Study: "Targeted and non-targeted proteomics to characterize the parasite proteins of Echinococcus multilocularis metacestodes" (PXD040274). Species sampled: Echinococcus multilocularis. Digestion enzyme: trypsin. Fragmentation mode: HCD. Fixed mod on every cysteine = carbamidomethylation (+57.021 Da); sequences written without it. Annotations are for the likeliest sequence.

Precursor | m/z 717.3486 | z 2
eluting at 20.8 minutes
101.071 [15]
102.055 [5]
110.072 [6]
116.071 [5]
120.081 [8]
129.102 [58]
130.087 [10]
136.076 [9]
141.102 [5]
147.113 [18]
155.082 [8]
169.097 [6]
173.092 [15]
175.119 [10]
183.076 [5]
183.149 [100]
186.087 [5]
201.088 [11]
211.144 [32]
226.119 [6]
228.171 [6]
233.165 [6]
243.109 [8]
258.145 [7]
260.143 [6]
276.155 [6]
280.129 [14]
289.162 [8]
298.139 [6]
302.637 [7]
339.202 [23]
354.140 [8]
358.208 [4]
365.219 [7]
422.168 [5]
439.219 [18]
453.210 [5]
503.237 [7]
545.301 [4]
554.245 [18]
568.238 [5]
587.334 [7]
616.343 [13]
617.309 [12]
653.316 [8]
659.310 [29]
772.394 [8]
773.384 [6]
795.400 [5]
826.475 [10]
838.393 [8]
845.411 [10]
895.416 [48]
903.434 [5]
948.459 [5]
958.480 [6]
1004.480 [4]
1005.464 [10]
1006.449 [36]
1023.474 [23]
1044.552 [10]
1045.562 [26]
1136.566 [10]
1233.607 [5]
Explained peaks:
m/z 147.113: y1 +K
m/z 276.155: y2 +E
m/z 439.219: y3 +Y
m/z 554.245: y4 +D
m/z 838.393: y7 +GQV
m/z 895.416: y8 +G
m/z 1023.474: y9 +Q
m/z 1136.566: y10 +I
m/z 1233.607: y11 +P
m/z 617.309: y11^2
m/z 201.088: b2 +EA
m/z 298.139: b3 +P
m/z 129.102: y1-H2O
m/z 130.087: y1-NH3
m/z 258.145: y2-H2O
m/z 1005.464: y9-H2O
m/z 1006.449: y9-NH3
m/z 503.237: y9-H2O^2
m/z 183.076: b2-H2O
m/z 280.129: b3-H2O
m/z 102.055: a1
m/z 173.092: a2
m/z 243.109: int QGG
m/z 339.202: int PIQ
m/z 101.071: imm Q
m/z 136.076: imm Y
Putative peptide: EAPIQGGQVDYEK (0.99)
Elemental formula: C62H96N16O23
Error: -0.5 ppm
Matched intensity: 49%
Bond coverage: 9 of 12
Organism: Echinococcus multilocularis
Precursor neutral mass: 1432.683 Da
Residues the ladder does not order: E1-A2, G7-V9